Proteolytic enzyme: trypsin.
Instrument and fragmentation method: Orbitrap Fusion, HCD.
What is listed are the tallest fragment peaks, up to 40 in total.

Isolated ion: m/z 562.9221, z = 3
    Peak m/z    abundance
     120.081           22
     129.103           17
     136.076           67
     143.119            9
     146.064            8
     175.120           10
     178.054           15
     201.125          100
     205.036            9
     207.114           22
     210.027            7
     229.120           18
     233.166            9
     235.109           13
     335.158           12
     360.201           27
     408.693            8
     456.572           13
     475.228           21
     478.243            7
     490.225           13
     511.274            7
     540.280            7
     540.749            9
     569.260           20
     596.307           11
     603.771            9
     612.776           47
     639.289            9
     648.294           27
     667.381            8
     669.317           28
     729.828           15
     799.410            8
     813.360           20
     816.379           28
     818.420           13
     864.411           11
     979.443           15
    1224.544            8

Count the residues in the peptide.
It contains 15 residues.

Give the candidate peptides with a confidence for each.
1. DIYASGTYFH[Carbamidomethyl]DGGAR	fairly high, 90%

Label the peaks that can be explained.
175.120: y1
360.201: y4
475.228: y5
335.158: y6²⁺
816.379: y7
408.693: y7²⁺
979.443: y8
490.225: y8²⁺
540.749: y9²⁺
569.260: y10²⁺
1224.544: y11
612.776: y11²⁺
648.294: y12²⁺
729.828: y13²⁺
229.120: b2
603.771: y11-H2O²⁺
639.289: y12-H2O²⁺
201.125: a2
207.114: int. YA-CO
235.109: int. YA
120.081: imm F
136.076: imm Y

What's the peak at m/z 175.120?
The peak at m/z 175.120 is y1: the last residue (R), charge 1+.

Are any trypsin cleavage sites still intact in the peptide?
Missed cleavages: none.

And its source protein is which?
Hydrazine synthase subunit gamma (kuste2860, Q1Q0T3, Kuenenia stuttgartiensis), residues 302 to 316; the same sequence is also encoded elsewhere (other genes: 1).